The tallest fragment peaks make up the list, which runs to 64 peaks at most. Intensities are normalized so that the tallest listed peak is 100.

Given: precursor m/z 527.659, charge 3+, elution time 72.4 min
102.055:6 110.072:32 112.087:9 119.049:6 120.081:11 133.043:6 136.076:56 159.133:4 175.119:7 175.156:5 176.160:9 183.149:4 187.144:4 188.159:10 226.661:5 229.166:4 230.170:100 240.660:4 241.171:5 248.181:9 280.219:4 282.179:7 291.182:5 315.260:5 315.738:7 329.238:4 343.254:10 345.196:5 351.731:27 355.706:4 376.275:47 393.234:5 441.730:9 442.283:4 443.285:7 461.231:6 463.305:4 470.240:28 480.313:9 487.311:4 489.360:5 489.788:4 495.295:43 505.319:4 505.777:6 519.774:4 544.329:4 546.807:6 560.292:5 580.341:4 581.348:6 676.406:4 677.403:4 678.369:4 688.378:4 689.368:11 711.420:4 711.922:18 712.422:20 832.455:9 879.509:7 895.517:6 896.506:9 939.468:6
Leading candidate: [+229.1629]-K[+229.1629]DFENLK[+229.1629] (probable)
Modified residues: a TMT 6/10/11-plex tag on the N-terminus, a TMT 6/10/11-plex tag on K1 and a TMT 6/10/11-plex tag on K7; Calculated monoisotopic mass: 1579.9542 Da; Explained intensity: 31%; Cleavages seen: 4 of 6; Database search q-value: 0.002; Precursor neutral mass: 1579.955 Da
Peak assignments: 230.170 is tag ion, 376.275 is y1, 351.731 is b2++, 120.081 is immonium F, 879.509 is y5, 102.055 is immonium E, 546.807 is b5++, 489.360 is y2, 489.788 is b4++

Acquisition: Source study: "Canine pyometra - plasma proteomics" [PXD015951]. The biological material was derived from Canis lupus familiaris. Conditions of this sample: material: blood plasma. Proteolysis: trypsin. The data come from Q Exactive Plus.